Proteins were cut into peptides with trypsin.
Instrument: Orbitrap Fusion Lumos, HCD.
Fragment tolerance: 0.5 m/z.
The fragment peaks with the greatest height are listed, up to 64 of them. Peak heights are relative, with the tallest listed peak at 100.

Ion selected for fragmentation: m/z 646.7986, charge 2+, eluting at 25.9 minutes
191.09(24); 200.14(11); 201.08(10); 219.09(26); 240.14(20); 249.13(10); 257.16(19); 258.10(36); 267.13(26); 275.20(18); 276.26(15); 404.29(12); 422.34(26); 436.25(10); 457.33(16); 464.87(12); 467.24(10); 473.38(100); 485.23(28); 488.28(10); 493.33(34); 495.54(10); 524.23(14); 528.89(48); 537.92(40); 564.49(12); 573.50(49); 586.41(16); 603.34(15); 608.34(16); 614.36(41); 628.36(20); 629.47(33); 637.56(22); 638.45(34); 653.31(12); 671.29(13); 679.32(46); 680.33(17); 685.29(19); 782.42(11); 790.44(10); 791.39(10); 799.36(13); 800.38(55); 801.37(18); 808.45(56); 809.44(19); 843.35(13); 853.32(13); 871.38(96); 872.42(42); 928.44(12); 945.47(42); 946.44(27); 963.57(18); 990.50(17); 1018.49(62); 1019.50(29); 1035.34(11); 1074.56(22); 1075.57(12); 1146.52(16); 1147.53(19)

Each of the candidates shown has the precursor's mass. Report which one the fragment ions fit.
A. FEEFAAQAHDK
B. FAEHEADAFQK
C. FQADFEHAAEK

It's B: FAEHEADAFQK. Looking at matched b and y ions, we get 2 for A, 21 for B and 5 for C.

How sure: very strong, 99%
Identified fragments: y2+ at 275.20, y3+ at 422.34, y4+ at 493.33, y5+ at 608.34, y6+ at 679.32, y7+ at 808.45, y8+ at 945.47, y8++ at 473.38, y9+ at 1074.56, y9++ at 537.92, y10++ at 573.50, b2+ at 219.09, b4+ at 485.23, b5+ at 614.36, b6+ at 685.29, b7+ at 800.38, b8+ at 871.38, b9+ at 1018.49, b10+ at 1146.52, y2-H2O+ at 257.16, y3-H2O+ at 404.29, y7-H2O+ at 790.44, y8-NH3+ at 928.44, b4-H2O+ at 467.24, b7-H2O+ at 782.42, b8-H2O+ at 853.32, a2+ at 191.09, a4+ at 457.33, a9+ at 990.50, y6+ isotope at 680.33, b7+ isotope at 801.37, y7+ isotope at 809.44, b8+ isotope at 872.42, y8+ isotope at 946.44, b9+ isotope at 1019.50, y9+ isotope at 1075.57